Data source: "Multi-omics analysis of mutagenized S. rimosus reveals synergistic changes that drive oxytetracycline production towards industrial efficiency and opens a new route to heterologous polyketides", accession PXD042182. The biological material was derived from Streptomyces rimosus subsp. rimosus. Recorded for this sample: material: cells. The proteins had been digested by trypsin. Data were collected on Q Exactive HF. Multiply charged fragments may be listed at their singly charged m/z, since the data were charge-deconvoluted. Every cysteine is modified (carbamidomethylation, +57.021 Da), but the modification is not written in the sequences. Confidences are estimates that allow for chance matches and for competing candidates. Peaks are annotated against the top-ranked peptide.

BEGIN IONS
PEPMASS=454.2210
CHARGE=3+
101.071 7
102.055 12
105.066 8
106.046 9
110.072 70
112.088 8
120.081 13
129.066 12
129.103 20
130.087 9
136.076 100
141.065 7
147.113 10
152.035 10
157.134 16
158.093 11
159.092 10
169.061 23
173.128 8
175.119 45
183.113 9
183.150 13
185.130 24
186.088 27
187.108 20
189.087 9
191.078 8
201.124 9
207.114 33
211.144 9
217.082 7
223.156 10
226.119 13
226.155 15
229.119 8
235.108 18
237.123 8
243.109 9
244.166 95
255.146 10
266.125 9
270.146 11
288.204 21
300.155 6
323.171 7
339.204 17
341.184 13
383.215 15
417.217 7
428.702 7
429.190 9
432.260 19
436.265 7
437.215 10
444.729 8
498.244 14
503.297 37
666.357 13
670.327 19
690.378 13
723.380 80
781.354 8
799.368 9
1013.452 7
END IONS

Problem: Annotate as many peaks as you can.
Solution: 175.12 -> y1; 383.22 -> y3; 498.24 -> y4; 670.33 -> y6; 799.37 -> y7; 235.11 -> b2; 158.09 -> y1-NH3; 781.35 -> y7-H2O; 207.11 -> a2; 300.16 -> int. AID; 102.06 -> imm E; 110.07 -> imm H; 112.09 -> imm R-NH3; 136.08 -> imm Y

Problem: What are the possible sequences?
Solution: YAIDVETADAHR [0.99]

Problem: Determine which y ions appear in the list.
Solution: y1, y3, y4, y6 and y7.

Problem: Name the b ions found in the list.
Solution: b2.

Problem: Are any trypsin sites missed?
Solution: The peptide contains none.